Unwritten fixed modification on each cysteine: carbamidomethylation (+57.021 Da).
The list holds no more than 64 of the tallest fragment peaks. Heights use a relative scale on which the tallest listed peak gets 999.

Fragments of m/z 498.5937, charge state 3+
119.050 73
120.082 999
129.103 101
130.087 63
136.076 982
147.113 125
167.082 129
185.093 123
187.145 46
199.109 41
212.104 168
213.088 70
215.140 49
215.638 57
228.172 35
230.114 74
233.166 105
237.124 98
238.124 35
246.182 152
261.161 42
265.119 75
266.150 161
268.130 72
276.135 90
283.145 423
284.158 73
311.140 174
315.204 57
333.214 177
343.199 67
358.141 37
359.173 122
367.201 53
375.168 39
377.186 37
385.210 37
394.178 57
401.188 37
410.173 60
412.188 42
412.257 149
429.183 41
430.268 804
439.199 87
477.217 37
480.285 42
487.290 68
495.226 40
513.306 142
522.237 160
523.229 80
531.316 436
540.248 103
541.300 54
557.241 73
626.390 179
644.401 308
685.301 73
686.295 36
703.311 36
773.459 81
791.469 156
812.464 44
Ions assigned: 120.082 -> imm. F; 129.103 -> y1-H2O; 130.087 -> y1-NH3; 136.076 -> imm. Y; 147.113 -> y1; 167.082 -> int PS-H2O; 185.093 -> int PS; 187.145 -> int LT-CO; 199.109 -> int TP; 212.104 -> int QT-H2O; 215.140 -> int LT; 215.638 -> y4++; 228.172 -> y2-H2O; 230.114 -> int QT; 233.166 -> int FL-CO; 237.124 -> int TY-CO; 246.182 -> y2; 261.161 -> int FL; 265.119 -> int TY; 276.135 -> int FQ; 283.145 -> a2; 311.140 -> b2; 315.204 -> y3-H2O; 333.214 -> y3; 359.173 -> int FQT-H2O; 377.186 -> int FQT; 385.210 -> int TPSV; 394.178 -> int TYF-H2O; 412.188 -> int TYF; 412.257 -> y4-H2O; 430.268 -> y4; 439.199 -> b3; 513.306 -> y5-H2O; 522.237 -> b4-H2O; 531.316 -> y5; 540.248 -> b4; 626.390 -> y6-H2O; 644.401 -> y6; 685.301 -> b5-H2O; 703.311 -> b5; 773.459 -> y7-H2O; 791.469 -> y7
Proposed sequence: YFQTYFLTPSVK, 0.99
PTMs: none
Molecular formula: C74H104N14O19
Intensity explained: 85%
Protein: Guanine nucleotide-binding protein-like 1 (GNL1, P36915)
Residues: 397-408
Protein's organism: Homo sapiens
Precursor neutral mass: 1492.759 Da

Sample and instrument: The analysed material came from Homo sapiens. Proteins were subjected to digestion with trypsin. The peptide ions were fragmented by HCD.